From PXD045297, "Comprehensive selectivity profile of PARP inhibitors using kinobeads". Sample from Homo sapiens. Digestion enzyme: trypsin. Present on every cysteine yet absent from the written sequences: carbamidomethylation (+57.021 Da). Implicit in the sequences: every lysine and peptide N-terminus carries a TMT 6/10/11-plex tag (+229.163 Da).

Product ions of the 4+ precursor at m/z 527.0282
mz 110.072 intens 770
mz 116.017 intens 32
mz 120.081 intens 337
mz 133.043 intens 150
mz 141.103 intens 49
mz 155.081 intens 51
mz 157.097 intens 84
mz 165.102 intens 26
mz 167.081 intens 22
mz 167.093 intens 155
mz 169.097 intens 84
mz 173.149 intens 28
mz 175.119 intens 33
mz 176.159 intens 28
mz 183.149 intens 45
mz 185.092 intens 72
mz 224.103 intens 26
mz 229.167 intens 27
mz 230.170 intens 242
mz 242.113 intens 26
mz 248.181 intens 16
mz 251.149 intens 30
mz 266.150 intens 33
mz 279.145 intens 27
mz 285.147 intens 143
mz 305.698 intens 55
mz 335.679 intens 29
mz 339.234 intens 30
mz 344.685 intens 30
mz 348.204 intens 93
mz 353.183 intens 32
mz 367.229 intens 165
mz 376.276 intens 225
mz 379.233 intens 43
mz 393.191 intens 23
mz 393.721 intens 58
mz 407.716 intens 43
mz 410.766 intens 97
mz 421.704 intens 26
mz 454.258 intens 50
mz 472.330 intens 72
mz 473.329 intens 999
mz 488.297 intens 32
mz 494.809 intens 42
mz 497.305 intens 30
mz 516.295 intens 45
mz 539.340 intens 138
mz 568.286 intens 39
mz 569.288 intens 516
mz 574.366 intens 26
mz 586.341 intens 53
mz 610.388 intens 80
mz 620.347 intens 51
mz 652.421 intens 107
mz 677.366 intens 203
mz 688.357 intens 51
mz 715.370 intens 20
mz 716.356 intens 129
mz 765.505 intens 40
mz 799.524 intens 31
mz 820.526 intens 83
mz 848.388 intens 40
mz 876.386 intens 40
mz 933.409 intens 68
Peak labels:
110.072  Imm-H
120.081  Imm-F
133.043  Imm-C(cam)
141.103  internal PA-CO
155.081  internal GP
157.097  internal PS-CO
167.081  internal PS-H2O
169.097  internal PA
185.092  internal PS
224.103  internal GPS-H2O
230.170  tag ion
242.113  internal GPS
251.149  internal LH
266.150  internal PAP
285.147  b3++
305.698  y3++
339.234  a1
348.204  internal PLH
353.183  internal PSPA
367.229  b1
376.276  y1
379.233  internal PAPL
410.766  y5++
454.258  b2
473.329  y2
494.809  y7++
516.295  internal PAPLH
569.288  b3
610.388  y3
688.357  a4
716.356  b4
820.526  y5
848.388  a5
876.386  b5
933.409  b6
Proposed peptides:
- HSDFCGPSPAPLHPK (confidence 99%)
Elemental formula: C89[13C]8H147N23[15N]2O25S | Mass error: -4.4 ppm | Bonds covered: 11 of 14 | Precursor neutral mass: 2104.084 Da